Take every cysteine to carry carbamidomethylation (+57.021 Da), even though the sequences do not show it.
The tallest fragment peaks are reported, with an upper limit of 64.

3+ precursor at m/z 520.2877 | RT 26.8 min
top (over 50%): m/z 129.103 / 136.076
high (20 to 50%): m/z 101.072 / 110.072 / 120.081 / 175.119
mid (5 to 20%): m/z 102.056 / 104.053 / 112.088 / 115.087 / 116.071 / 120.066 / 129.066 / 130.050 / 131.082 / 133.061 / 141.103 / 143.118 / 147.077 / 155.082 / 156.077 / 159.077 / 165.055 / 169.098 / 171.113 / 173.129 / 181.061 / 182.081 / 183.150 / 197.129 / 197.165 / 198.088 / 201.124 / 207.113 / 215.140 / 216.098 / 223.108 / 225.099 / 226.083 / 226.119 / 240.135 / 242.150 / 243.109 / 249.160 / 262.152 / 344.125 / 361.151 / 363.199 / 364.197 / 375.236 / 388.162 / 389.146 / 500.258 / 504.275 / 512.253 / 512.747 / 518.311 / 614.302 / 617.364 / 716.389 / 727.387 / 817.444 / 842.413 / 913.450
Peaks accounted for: 175.119 y1 | 375.236 y3 | 504.275 y4 | 617.364 y5 | 817.444 y7 | 363.199 b6-NH3++ | 102.056 Imm-E | 112.088 Imm-R-NH3
Hits:
  KLNEKEAELESLR (0.90)
PTMs: none; Formula: C66H115N19O24; Theoretical neutral mass: 1557.8362 Da; Mass error: +3.2 ppm; Bond coverage: 5 of 12; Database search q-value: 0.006; Measured neutral mass: 1557.841 Da

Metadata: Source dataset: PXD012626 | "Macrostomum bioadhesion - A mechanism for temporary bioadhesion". The sample comes from Macrostomum lignano. Recorded for this sample: strain: DV1; material: tail tissue; extract: deglycosylated. Enzyme: Lys-N. Peptides were fragmented with HCD and the spectra were recorded on Q Exactive.